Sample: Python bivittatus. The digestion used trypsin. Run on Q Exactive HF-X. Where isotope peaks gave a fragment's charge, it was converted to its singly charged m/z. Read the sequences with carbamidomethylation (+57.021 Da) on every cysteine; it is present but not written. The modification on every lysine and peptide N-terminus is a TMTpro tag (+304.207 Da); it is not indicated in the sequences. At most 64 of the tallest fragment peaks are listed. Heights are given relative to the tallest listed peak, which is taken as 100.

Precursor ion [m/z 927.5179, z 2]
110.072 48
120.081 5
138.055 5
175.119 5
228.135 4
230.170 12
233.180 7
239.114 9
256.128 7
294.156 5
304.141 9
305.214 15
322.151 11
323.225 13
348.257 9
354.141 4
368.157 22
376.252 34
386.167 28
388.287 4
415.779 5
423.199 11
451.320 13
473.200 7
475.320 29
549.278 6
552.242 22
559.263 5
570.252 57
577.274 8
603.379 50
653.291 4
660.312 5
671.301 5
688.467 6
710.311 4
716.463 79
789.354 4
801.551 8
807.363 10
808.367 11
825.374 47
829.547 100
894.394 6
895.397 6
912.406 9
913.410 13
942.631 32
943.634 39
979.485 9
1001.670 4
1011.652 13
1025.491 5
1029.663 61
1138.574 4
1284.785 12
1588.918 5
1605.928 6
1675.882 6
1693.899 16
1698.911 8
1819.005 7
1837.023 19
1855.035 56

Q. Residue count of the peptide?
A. 15 residues long.

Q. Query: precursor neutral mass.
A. 1853.021 Da; that is (m/z − 1.00728) times 2.

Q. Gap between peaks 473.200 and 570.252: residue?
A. Peak-to-peak difference 97.052; matches proline (P), residue mass 97.053.

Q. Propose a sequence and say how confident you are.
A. AVQLLISPGTPSHTE
Est. probability: 99%

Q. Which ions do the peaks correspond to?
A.
mz,ion
829.547,b5
716.463,b4
1029.663,b7
570.252,y5
603.379,b3
110.072,imm(H)
825.374,y8
376.252,b1
942.631,b6
475.320,b2
386.167,y3
368.157,y3-H2O
552.242,y5-H2O
305.214,whole tag
1011.652,b7-H2O
1284.785,b10
322.151,int(PSH)
423.199,int(TPSH)
807.363,y8-H2O
912.406,y9
304.141,int(PSH-H2O)
348.257,a1
239.114,int(HT)
801.551,a5
577.274,int(PGTPSH)
256.128,int(PGT)
473.200,y4
895.397,y9-H2O iso1
894.394,y9-H2O
1605.928,b13
688.467,a4
671.301,y6
1025.491,y10
1001.670,a7
228.135,int(VQ)
710.311,y7-H2O
1138.574,y11
653.291,y6-H2O

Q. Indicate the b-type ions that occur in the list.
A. b1, b2, b3, b4, b5, b6, b7, b10 and b13.

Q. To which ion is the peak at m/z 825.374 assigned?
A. For m/z 825.374, the assignment is y8: the last 8 residues (PGTPSHTE), charge 1+.

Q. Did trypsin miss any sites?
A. There are none.